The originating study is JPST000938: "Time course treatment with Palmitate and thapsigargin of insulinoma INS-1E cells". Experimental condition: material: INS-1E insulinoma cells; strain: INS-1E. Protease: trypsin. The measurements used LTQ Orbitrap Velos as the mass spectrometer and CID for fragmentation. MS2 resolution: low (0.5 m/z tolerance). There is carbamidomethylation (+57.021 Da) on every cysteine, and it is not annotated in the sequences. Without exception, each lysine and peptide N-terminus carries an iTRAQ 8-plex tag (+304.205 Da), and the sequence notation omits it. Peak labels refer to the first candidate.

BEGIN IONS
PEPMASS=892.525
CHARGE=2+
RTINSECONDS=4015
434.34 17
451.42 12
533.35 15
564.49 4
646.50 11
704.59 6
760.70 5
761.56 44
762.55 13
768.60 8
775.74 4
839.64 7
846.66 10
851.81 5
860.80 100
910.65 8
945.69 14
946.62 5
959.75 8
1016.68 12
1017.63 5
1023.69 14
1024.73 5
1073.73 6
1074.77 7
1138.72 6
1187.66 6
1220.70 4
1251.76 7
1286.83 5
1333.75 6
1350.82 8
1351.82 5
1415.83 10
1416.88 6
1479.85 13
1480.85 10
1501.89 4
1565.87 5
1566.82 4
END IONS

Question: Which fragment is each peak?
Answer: 434.34 = b1 | 451.42 = y1 | 533.35 = b2 | 564.49 = y2 | 646.50 = b3 | 761.56 = b4 | 762.55 = b4+i | 768.60 = y4 | 839.64 = y5 | 846.66 = a5 | 910.65 = y6 | 945.69 = b6 | 946.62 = b6+i | 1016.68 = b7 | 1017.63 = b7+i | 1023.69 = y7 | 1024.73 = y7+i | 1073.73 = b8 | 1138.72 = y8 | 1220.70 = b9 | 1251.76 = y9 | 1333.75 = b10 | 1350.82 = y10 | 1351.82 = y10+i

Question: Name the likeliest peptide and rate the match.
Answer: EVLDIAAGM[Oxidation]IK (99%)

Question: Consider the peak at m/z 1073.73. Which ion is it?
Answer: m/z 1073.73 represents b8, namely the first 8 residues (EVLDIAAG), charge 1+.

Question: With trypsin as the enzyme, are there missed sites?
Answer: Zero.

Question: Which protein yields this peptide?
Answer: Methionine aminopeptidase (Metap1, D3ZE72, Rattus norvegicus), residues 180 to 190 (shared; other genes: 1).

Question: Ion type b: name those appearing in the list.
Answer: b1, b2, b3, b4, b6, b7, b8, b9 and b10.